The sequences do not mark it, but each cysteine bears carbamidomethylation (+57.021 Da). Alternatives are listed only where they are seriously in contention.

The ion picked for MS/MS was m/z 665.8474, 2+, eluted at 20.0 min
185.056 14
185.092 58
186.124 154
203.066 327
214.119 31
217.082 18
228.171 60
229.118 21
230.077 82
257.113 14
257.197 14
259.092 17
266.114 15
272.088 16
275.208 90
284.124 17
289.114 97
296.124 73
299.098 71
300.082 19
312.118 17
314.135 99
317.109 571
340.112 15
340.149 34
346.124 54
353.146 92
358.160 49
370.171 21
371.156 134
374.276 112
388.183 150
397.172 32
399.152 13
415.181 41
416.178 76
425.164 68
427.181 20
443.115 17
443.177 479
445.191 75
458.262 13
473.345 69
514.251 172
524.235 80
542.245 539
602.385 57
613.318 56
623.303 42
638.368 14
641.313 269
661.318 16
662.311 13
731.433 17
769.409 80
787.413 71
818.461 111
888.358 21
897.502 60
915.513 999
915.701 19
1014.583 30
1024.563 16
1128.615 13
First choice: SDNVPSEEVVKK
Assignment confidence: 99%
PTMs: none
Monoisotopic mass: 1329.6776 Da
Matched intensity: 83%
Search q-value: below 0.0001
Neutral mass: 1329.680 Da
Order not fixed by the main ion series: S1-D2
Annotation: 275.208 y2; 374.276 y3; 473.345 y4; 602.385 y5; 731.433 y6; 818.461 y7; 915.513 y8; 458.262 y8^2; 1014.583 y9; 1128.615 y10; 203.066 b2; 317.109 b3; 416.178 b4; 257.197 y2-18; 897.502 y8-18; 613.318 y11-18^2; 185.056 b2-18; 299.098 b3-18; 300.082 b3-17; 399.152 b4-17; 289.114 a3; 388.183 a4; 185.092 int PS; 186.124 int NV-28; 214.119 int NV; 217.082 int SE; 228.171 int VK; 229.118 int EV; 230.077 int DN; 259.092 int EE; 296.124 int PSE-18; 314.135 int PSE; 340.149 int EEV-18; 346.124 int SEE; 358.160 int EEV; 443.177 int PSEE; 445.191 int SEEV; 542.245 int PSEEV; 641.313 int PSEEVV

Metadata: Protease for the digest: trypsin. Instrument: Q Exactive, HCD.